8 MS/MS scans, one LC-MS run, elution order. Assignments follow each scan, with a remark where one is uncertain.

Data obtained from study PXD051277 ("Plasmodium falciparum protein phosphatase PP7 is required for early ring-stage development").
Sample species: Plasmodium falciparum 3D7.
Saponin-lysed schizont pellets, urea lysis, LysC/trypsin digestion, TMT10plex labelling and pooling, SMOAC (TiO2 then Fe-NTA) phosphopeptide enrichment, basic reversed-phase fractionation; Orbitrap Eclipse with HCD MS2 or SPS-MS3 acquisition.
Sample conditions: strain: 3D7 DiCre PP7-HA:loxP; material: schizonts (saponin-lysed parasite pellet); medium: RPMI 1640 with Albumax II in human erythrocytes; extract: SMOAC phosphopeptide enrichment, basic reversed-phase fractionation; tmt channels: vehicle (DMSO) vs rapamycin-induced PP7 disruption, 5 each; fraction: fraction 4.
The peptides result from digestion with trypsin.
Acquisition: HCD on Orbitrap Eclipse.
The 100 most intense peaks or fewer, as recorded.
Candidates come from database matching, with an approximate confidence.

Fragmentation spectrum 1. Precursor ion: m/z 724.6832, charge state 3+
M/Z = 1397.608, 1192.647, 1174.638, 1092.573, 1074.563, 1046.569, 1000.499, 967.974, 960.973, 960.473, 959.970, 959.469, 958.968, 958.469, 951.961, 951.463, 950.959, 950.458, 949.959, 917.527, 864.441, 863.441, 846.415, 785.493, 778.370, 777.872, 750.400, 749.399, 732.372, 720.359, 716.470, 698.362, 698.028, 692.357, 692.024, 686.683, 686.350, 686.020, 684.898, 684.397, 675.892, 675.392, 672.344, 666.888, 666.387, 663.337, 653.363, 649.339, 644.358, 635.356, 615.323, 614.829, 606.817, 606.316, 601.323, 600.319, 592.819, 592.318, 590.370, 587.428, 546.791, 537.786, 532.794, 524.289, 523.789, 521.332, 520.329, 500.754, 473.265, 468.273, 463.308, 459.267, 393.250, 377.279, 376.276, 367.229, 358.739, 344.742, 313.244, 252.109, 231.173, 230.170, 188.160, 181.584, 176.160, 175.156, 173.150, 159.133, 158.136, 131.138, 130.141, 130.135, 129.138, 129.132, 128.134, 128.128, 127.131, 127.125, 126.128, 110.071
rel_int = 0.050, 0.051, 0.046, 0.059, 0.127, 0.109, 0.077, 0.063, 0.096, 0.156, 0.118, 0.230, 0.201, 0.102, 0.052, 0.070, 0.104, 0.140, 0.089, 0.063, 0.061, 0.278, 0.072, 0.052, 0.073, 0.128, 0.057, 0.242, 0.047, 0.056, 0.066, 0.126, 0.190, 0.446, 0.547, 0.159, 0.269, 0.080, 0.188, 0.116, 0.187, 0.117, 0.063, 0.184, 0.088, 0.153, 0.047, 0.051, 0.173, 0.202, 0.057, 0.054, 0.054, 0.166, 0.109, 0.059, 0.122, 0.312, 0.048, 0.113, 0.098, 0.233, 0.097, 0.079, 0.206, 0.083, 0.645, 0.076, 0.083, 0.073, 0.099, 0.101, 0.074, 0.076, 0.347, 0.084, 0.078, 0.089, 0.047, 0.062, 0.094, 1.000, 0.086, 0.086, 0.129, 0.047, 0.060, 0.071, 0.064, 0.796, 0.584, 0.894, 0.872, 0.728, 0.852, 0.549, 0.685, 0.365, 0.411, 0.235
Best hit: [+229.1629]-K[+229.1629]ES[+79.9663]C[+57.0215]EHNNDGSK[+229.1629] (99%)
Annotated peaks: cleaved tag = 230.17, tag reporter = 130.14, tag reporter = 129.14, tag reporter = 128.13, tag reporter = 131.14, tag reporter = 129.13, tag reporter = 127.13, y3 = 520.33, tag reporter = 130.14, tag reporter = 128.13, prec-H3PO4^3 = 692.02, prec-H3PO4^3 iso1 = 692.36, tag reporter = 126.13, tag reporter = 127.13, y1 = 376.28, y6 = 863.44, y5 = 749.40, imm(H) = 110.07, b5-H3PO4^2 = 537.79, y4 = 635.36, b6-H3PO4^2 = 606.32, b7-H3PO4^2 = 663.34, b9-H3PO4^2 = 777.87, b5-H3PO4 = 1074.56, b1 = 587.43, y2 = 463.31, cleaved tag iso1 = 231.17, y3 iso1 = 521.33, b4-H3PO4^2 = 473.27, b2^2 = 358.74, y7 = 1000.50, y1 iso1 = 377.28, y7^2 = 500.75, b3-H3PO4^2 = 393.25, b9-H3PO4^2 iso1 = 778.37, y6-NH3 = 846.42, b2 = 716.47, y6 iso1 = 864.44, y5 iso1 = 750.40, b8-H3PO4^2 = 720.36, b6-H3PO4^2 iso1 = 606.82, b3-H3PO4 = 785.49, y5-NH3 = 732.37

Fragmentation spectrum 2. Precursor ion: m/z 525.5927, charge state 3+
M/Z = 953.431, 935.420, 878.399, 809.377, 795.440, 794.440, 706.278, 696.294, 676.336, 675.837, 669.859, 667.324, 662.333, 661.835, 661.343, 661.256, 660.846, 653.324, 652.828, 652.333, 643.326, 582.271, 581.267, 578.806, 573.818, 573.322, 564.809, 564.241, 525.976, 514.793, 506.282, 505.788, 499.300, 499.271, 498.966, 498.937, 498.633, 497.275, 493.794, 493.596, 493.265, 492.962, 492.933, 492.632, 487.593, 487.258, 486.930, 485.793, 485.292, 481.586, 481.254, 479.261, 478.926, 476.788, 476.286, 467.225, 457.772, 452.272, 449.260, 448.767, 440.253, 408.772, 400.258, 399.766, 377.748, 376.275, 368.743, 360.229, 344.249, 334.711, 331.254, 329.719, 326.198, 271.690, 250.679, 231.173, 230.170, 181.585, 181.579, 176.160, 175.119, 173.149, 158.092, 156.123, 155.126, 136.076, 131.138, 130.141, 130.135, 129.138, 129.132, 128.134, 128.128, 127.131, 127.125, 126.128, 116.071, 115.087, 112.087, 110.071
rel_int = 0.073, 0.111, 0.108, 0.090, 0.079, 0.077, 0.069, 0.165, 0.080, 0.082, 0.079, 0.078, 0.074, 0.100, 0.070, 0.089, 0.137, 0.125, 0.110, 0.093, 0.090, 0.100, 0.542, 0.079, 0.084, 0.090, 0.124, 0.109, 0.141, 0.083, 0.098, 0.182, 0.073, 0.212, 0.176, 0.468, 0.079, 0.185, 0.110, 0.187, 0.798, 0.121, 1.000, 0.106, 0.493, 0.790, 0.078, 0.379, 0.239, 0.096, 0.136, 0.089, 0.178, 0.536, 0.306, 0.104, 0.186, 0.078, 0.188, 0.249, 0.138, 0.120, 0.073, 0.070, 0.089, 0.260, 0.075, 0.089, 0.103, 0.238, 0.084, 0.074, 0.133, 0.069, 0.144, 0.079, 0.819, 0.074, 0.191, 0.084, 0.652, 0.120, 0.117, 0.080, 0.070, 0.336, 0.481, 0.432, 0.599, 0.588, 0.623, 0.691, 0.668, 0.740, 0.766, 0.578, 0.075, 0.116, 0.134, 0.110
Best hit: [+229.1629]-RRGS[+79.9663]LDNYER (99%)
Annotated peaks: prec-H3PO4^3 = 492.93, cleaved tag = 230.17, prec-H3PO4^3 iso1 = 493.27, tag reporter = 127.13, tag reporter = 127.13, tag reporter = 128.13, tag reporter = 128.13, y1 = 175.12, tag reporter = 129.13, tag reporter = 130.14, tag reporter = 129.14, tag reporter = 126.13, y4 = 581.27, tag reporter = 131.14, tag reporter = 130.14, imm(Y) = 136.08, b6-H3PO4^2 = 448.77, b4-H3PO4^2 = 334.71, prec-H3PO4^3 iso2 = 493.60, b7-H3PO4^2 = 505.79, y5 = 696.29, imm(R-NH3) = 112.09, y1-NH3 = 158.09, y8-H3PO4 = 935.42, y4-NH3 = 564.24, y7-H3PO4 = 878.40, y3 = 467.23, y4 iso1 = 582.27, y6 = 809.38, cleaved tag iso1 = 231.17, b2^2 = 271.69

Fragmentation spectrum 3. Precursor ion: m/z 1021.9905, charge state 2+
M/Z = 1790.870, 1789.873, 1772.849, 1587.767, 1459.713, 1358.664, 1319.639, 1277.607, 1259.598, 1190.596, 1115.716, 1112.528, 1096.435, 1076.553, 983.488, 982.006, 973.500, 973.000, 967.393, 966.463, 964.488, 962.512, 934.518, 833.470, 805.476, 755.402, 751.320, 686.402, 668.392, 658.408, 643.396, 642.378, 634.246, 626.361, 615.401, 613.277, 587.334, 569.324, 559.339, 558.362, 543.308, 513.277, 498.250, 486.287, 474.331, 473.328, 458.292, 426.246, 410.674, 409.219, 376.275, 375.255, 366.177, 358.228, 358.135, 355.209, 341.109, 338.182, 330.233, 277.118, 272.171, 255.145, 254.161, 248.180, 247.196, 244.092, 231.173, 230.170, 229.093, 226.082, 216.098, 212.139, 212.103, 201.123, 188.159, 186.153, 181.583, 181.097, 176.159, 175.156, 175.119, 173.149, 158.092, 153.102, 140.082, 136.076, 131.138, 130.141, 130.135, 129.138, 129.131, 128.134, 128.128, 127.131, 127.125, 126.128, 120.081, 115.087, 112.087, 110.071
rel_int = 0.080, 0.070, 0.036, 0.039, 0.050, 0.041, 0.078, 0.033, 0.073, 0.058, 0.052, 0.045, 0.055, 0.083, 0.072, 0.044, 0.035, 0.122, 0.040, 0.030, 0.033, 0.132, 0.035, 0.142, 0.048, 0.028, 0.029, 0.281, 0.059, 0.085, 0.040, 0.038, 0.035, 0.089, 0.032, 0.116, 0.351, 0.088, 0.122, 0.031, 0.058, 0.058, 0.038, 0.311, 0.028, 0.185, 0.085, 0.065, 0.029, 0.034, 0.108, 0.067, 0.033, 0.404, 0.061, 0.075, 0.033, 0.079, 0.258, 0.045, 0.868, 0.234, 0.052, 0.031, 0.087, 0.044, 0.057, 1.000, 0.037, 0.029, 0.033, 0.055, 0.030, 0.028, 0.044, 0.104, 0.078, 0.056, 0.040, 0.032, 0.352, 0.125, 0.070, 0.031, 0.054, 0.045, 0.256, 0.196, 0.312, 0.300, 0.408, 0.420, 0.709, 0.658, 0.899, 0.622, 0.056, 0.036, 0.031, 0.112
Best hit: [+229.1629]-QQTVFENNEISAT[+79.9663]PR (98%)
Annotated peaks: cleaved tag = 230.17, tag reporter = 127.13, y2 = 272.17, tag reporter = 128.13, tag reporter = 127.13, tag reporter = 126.13, tag reporter = 128.13, tag reporter = 129.13, b1 = 358.23, y1 = 175.12, b3 = 587.33, tag reporter = 130.14, b2 = 486.29, tag reporter = 129.14, b4 = 686.40, a1 = 330.23, tag reporter = 131.14, y2-NH3 = 255.15, tag reporter = 130.14, b5 = 833.47, b6 = 962.51, a3 = 559.34, prec-H3PO4^2 = 973.00, y6-H3PO4 = 626.36, b3-H2O = 569.32, a4 = 658.41, a2 = 458.29, b7 = 1076.55, b9 = 1319.64, y3-H3PO4 = 355.21, y11-H3PO4 = 1259.60, y9-H3PO4 = 983.49, y1-NH3 = 158.09, y4-H3PO4 = 426.25, int ENN = 358.14, b4-H2O = 668.39, b8 = 1190.60, y5-H3PO4 = 513.28, cleaved tag iso1 = 231.17, imm(F) = 120.08, y2-H2O = 254.16, y13-H3PO4 = 1459.71, a5 = 805.48, y10-H3PO4 = 1112.53, int FE = 277.12, int EN = 244.09, y12-H3PO4 = 1358.66, y14-H3PO4 = 1587.77, int NN = 229.09, prec-H3PO4^2 iso1 = 973.50, a6 = 934.52, int EN-CO = 216.10, imm(R-NH3) = 112.09, int EN-H2O = 226.08, int TV = 201.12, y7-H3PO4 = 755.40

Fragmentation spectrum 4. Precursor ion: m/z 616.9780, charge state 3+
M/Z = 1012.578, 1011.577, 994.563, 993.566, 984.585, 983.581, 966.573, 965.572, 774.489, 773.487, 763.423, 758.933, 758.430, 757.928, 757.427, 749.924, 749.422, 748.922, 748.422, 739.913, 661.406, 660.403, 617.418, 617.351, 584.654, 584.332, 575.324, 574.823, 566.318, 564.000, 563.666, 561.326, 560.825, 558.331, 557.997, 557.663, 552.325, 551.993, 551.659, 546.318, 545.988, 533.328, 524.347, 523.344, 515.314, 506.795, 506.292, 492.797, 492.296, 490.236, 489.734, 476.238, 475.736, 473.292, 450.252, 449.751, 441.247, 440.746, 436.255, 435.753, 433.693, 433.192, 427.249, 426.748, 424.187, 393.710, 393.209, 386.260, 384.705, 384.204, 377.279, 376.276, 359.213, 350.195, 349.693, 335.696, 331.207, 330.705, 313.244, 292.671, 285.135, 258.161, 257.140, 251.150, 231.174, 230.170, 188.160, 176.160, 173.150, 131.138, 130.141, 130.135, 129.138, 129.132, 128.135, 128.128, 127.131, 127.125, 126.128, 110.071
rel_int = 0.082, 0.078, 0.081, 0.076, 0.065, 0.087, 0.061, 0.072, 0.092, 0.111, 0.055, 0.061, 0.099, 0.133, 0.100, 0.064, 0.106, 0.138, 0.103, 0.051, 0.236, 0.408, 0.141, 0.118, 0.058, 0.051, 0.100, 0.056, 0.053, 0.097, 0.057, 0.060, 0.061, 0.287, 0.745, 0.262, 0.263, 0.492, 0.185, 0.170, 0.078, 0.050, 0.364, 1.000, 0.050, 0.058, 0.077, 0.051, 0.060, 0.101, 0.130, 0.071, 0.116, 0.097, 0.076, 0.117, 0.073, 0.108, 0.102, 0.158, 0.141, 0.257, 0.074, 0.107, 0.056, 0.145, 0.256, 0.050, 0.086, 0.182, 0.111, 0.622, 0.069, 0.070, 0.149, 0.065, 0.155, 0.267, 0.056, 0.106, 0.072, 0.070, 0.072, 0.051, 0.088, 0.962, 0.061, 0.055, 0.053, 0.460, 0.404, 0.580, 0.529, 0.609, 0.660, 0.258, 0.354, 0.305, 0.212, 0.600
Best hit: [+229.1629]-ERS[+79.9663]NS[+79.9663]LLHFK[+229.1629] (99%)
Annotated peaks: y2 = 523.34, cleaved tag = 230.17, tag reporter = 128.14, y1 = 376.28, tag reporter = 129.13, imm(H) = 110.07, tag reporter = 130.14, tag reporter = 129.14, tag reporter = 131.14, y3 = 660.40, tag reporter = 130.14, y2 iso1 = 524.35, tag reporter = 127.13, tag reporter = 127.13, y3^2 = 330.71, tag reporter = 128.13, b5-H3PO4^2 = 433.19, y3 iso1 = 661.41, tag reporter = 126.13, y3^2 iso1 = 331.21, b4-H3PO4^2 = 349.69, b5-H3PO4^2 iso1 = 433.69, b6-H3PO4^2 = 489.73, y4 = 773.49, y1 iso1 = 377.28, b3-H3PO4^2 = 292.67, b6-H3PO4^2 iso1 = 490.24, y4 iso1 = 774.49, cleaved tag iso1 = 231.17, b4-H3PO4^2 iso1 = 350.20, b2^2 = 258.16, b1 = 359.21, b3-H3PO4 = 584.33, b2 = 515.31

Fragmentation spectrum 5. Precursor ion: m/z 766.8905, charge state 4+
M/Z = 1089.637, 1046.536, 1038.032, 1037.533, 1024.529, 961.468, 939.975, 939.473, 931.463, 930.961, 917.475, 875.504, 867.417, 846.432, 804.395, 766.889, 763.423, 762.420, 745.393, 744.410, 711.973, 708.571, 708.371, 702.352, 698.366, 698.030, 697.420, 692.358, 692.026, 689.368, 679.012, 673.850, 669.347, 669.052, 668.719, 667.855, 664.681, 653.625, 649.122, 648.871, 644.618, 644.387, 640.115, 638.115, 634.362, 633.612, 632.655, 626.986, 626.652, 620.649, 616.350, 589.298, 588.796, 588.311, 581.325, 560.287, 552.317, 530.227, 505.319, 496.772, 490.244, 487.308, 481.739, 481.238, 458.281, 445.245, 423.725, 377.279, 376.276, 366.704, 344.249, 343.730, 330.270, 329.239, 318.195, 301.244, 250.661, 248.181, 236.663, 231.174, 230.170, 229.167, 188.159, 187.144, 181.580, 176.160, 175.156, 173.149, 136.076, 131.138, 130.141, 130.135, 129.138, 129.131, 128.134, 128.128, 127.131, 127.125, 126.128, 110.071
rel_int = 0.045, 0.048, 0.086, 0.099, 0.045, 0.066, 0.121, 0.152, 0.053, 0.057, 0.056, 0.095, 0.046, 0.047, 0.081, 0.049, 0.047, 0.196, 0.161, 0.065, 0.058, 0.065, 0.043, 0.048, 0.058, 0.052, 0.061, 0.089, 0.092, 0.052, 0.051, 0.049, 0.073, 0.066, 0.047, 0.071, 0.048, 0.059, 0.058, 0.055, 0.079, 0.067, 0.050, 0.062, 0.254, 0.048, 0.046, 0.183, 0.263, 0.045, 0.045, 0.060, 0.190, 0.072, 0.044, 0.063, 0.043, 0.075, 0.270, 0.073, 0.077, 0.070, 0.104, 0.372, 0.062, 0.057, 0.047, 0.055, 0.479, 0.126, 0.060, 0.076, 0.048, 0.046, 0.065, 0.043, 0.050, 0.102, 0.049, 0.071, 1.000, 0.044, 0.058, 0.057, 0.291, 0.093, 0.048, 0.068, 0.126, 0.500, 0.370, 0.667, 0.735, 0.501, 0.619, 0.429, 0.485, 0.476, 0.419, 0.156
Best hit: [+229.1629]-RNYS[+79.9663]NDISEK[+229.1629]DDLTIQEEK[+229.1629] (99%)
Annotated peaks: cleaved tag = 230.17, tag reporter = 129.14, tag reporter = 130.14, tag reporter = 128.13, tag reporter = 129.13, tag reporter = 131.14, tag reporter = 127.13, y1 = 376.28, tag reporter = 127.13, tag reporter = 128.13, tag reporter = 126.13, b6-H3PO4^2 = 481.24, tag reporter = 130.14, y2 = 505.32, y3 = 634.36, y4 = 762.42, y4-NH3 = 745.39, b12-H3PO4^2 = 939.47, b4-H3PO4^2 = 366.70, imm(Y) = 136.08, b12-H3PO4^2 iso1 = 939.98, b6-H3PO4^2 iso1 = 481.74, y5 = 875.50, b6^2 = 530.23, cleaved tag iso1 = 231.17, y2-H2O = 487.31, b6-H3PO4 = 961.47, y4-H2O = 744.41, y1 iso1 = 377.28, int SEK[+229.1629]D = 689.37, b2^2 = 250.66, prec^4 = 766.89, b14-H3PO4^2 = 1046.54, b5-H3PO4^2 = 423.73, y4 iso1 = 763.42, y3-H2O = 616.35, y7 = 1089.64

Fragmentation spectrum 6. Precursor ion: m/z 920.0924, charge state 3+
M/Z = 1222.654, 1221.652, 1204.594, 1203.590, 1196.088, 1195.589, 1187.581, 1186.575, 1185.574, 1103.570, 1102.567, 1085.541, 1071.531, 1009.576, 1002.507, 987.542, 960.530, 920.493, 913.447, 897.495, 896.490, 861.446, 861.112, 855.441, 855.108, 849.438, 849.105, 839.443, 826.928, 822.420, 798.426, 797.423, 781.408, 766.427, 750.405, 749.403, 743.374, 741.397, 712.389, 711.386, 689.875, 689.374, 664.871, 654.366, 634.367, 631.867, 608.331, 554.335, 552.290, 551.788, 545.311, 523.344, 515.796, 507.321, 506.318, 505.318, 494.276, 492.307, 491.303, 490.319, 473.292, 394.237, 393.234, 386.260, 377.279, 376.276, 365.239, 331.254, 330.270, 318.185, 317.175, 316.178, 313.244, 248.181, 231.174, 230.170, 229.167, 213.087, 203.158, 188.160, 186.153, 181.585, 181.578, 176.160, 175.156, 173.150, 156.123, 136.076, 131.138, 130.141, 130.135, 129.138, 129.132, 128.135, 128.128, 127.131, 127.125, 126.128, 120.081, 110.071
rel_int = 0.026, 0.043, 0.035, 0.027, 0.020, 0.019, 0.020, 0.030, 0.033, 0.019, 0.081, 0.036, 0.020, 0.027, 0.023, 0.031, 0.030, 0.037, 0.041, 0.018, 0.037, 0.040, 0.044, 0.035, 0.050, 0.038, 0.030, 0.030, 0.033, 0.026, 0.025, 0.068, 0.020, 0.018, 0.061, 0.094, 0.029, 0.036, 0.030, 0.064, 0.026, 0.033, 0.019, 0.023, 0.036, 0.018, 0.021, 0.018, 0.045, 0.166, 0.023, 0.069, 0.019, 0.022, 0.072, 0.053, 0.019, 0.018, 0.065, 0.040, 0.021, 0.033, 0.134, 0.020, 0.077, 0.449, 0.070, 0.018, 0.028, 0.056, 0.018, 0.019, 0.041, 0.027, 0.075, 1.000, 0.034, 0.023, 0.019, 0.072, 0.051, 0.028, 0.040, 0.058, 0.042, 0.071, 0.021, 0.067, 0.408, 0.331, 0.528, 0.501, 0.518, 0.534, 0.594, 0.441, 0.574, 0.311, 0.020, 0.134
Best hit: [+229.1629]-YIQDK[+229.1629]SS[+79.9663]DNS[+79.9663]YQGYDK[+229.1629] (65%); [+229.1629]-YIQDK[+229.1629]S[+79.9663]SDNS[+79.9663]YQGYDK[+229.1629] (35%)
The doubt is over which residue is modified.
Annotated peaks (best match): cleaved tag = 230.17, tag reporter = 128.13, tag reporter = 127.13, tag reporter = 128.14, tag reporter = 130.14, tag reporter = 129.13, tag reporter = 129.14, y1 = 376.28, tag reporter = 127.13, tag reporter = 131.14, tag reporter = 130.14, tag reporter = 126.13, b1 = 393.23, b4 = 749.40, y1 iso1 = 377.28, cleaved tag iso1 = 231.17, b2 = 506.32, a1 = 365.24, imm(Y) = 136.08, y2 = 491.30, y4 = 711.39, b4 iso1 = 750.41, b8-H3PO4^2 = 689.37, b1 iso1 = 394.24, y8-H3PO4 = 1185.57, y5 = 839.44, y4 iso1 = 712.39, y8-H3PO4 iso1 = 1186.58, y5-NH3 = 822.42, b8-H3PO4^2 iso1 = 689.88, y3 = 654.37, y6 = 1002.51, b2 iso1 = 507.32, y2-H2O = 473.29, y7-H3PO4 = 1071.53, y8-H3PO4 iso2 = 1187.58, y2 iso1 = 492.31, b7-H3PO4^2 = 631.87

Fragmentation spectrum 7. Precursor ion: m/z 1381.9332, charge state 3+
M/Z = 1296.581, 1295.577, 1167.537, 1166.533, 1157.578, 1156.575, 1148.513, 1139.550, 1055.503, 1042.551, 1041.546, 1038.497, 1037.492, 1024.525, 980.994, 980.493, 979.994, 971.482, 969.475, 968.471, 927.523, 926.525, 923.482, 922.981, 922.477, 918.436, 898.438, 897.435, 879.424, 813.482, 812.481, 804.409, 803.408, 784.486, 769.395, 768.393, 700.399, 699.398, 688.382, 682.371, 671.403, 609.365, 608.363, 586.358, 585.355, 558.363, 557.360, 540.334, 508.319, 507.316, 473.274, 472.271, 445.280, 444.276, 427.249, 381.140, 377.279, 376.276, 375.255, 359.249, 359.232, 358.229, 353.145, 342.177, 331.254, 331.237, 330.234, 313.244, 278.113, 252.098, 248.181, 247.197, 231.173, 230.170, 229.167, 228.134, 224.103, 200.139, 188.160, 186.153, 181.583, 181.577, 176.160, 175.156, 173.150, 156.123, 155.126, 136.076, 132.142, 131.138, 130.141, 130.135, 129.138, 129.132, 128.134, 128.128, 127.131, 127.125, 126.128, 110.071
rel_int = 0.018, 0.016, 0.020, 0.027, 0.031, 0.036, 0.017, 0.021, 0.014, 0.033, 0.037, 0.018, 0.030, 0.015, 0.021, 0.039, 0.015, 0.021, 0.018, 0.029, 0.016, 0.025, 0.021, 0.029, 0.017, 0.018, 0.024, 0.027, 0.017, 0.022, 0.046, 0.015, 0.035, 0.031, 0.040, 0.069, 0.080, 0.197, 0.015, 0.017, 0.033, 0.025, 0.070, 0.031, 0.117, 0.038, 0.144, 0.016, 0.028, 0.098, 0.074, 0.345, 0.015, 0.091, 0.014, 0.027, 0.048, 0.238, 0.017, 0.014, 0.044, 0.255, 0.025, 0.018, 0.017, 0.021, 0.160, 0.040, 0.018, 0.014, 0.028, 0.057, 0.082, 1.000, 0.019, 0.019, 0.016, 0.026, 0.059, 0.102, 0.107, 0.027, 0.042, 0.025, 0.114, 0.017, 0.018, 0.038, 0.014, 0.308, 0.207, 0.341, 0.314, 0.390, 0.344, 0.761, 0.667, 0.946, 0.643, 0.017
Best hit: [+229.1629]-QNINLNDDNTK[+229.1629]DDASNY[+79.9663]NY[+79.9663]EESAEC[+57.0215]TMK[+229.1629] (25%); [+229.1629]-QNINLNDDNTK[+229.1629]DDAS[+79.9663]NYNYEES[+79.9663]AEC[+57.0215]TMK[+229.1629] (15%); [+229.1629]-QNINLNDDNTK[+229.1629]DDASNY[+79.9663]NYEES[+79.9663]AEC[+57.0215]TMK[+229.1629] (15%); [+229.1629]-QNINLNDDNTK[+229.1629]DDAS[+79.9663]NY[+79.9663]NYEESAEC[+57.0215]TMK[+229.1629] (15%)
The doubt is over which residue is modified.
Annotated peaks (best match): cleaved tag = 230.17, tag reporter = 127.13, tag reporter = 128.13, tag reporter = 127.13, tag reporter = 126.13, tag reporter = 129.13, b2 = 472.27, tag reporter = 128.13, tag reporter = 130.14, tag reporter = 129.14, tag reporter = 131.14, b1 = 358.23, y1 = 376.28, tag reporter = 130.14, b4 = 699.40, a1 = 330.23, a3 = 557.36, b3 = 585.36, y2 = 507.32, a2 = 444.28, cleaved tag iso1 = 231.17, b4 iso1 = 700.40, b2 iso1 = 473.27, y3 = 608.36, y4 = 768.39, y1 iso1 = 377.28, b5 = 812.48, b1 iso1 = 359.23, y4 iso1 = 769.40, imm(Y) = 136.08, a3 iso1 = 558.36, b7 = 1041.55, b8 = 1156.58, b7 iso1 = 1042.55, a4 = 671.40, a5 = 784.49, b3 iso1 = 586.36, b8 iso1 = 1157.58, y7-H2O = 1037.49, y6 = 968.47, b12^2 iso1 = 922.98, y2 iso1 = 508.32, y8-H2O = 1166.53, y5 = 897.44, int NI-CO = 200.14, y3 iso1 = 609.37, b6 = 926.53, y5 iso1 = 898.44, b5 iso1 = 813.48, a1 iso1 = 331.24, b13-NH3^2 = 971.48, b12^2 iso2 = 923.48, b8-NH3 = 1139.55, y8-H2O iso1 = 1167.54, int NI = 228.13, y6 iso1 = 969.48, y7-H2O iso1 = 1038.50, int NIN = 342.18, y9-H2O iso1 = 1296.58, b12^2 = 922.48, b4-NH3 = 682.37, y5-H2O = 879.42, b6 iso1 = 927.52, y9-H2O = 1295.58, a2 iso1 = 445.28, int DNTK[+229.1629] = 688.38, b13^2 = 979.99, b7-NH3 = 1024.53, tag reporter iso1 = 132.14, y1-NH3 = 359.25, y7 = 1055.50

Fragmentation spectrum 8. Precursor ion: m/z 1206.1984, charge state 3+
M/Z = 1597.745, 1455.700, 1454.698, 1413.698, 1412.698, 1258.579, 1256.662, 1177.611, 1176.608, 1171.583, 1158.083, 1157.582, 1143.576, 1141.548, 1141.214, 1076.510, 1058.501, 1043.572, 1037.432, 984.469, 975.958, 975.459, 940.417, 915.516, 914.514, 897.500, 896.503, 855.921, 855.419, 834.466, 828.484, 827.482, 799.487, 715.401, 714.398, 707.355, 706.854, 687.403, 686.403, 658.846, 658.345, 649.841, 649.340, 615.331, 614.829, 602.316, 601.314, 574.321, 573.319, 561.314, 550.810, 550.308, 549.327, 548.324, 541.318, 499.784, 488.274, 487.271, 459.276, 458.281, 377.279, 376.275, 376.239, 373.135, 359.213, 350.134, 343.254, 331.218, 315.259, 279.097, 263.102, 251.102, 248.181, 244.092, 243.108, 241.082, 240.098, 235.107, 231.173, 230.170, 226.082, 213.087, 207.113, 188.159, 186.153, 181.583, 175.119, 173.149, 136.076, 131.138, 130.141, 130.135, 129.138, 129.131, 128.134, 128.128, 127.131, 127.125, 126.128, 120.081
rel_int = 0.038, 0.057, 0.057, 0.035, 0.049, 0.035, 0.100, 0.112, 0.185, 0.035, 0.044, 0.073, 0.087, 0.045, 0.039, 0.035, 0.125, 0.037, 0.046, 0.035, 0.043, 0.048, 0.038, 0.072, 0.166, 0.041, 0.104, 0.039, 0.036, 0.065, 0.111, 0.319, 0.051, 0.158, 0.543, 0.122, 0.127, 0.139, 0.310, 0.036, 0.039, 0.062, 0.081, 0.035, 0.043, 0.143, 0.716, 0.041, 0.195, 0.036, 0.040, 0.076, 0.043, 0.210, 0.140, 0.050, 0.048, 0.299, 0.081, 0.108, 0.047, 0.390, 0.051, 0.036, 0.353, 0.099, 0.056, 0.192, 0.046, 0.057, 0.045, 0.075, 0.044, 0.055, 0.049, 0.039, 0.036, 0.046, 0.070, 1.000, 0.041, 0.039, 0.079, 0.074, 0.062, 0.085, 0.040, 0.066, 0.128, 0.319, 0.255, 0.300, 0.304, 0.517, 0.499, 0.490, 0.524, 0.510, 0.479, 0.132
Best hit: [+229.1629]-EQNLLSFDYDQEIS[+79.9663]DDS[+79.9663]ETFFRGDK[+229.1629] (95%); [+229.1629]-EQNLLSFDY[+79.9663]DQEISDDS[+79.9663]ETFFRGDK[+229.1629] (5%)
The doubt is over which residue is modified.
Annotated peaks (best match): cleaved tag = 230.17, b3 = 601.31, b4 = 714.40, tag reporter = 127.13, tag reporter = 129.13, tag reporter = 127.13, tag reporter = 128.13, tag reporter = 128.13, tag reporter = 126.13, y1 = 376.28, b1 = 359.21, tag reporter = 131.14, b5 = 827.48, a4 = 686.40, tag reporter = 129.14, tag reporter = 130.14, b2 = 487.27, tag reporter = 130.14, y3 = 548.32, a3 = 573.32, a1 = 331.22, b8 = 1176.61, b6 = 914.51, b4 iso1 = 715.40, b3 iso1 = 602.32, a4 iso1 = 687.40, imm(F) = 120.08, imm(Y) = 136.08, y10-H3PO4^2 = 706.85, y10-H3PO4^2 iso1 = 707.36, b8 iso1 = 1177.61, b5 iso1 = 828.48, b6-H2O = 896.50, int SFD = 350.13, a2 = 459.28, y9-H3PO4^2 = 649.34, int SF-CO = 207.11, y7^2 = 550.31, int DY-CO = 251.10, b6 iso1 = 915.52, cleaved tag iso1 = 231.17, y5-NH3 = 834.47, y9-H3PO4^2 iso1 = 649.84, b10 iso1 = 1455.70, b10 = 1454.70, int DY = 279.10, int DQ = 244.09, a5 = 799.49, y6^2 = 499.78, y10-H3PO4 = 1412.70, int QN = 243.11, b2 iso1 = 488.27, y1 iso1 = 377.28, int SF = 235.11, int FD = 263.10, y8^2 = 614.83, y3 iso1 = 549.33, b6-H2O iso1 = 897.50, a3 iso1 = 574.32, y7^2 iso1 = 550.81, b7-H2O = 1043.57, int DQE = 373.14, y10-H3PO4 iso1 = 1413.70, y8^2 iso1 = 615.33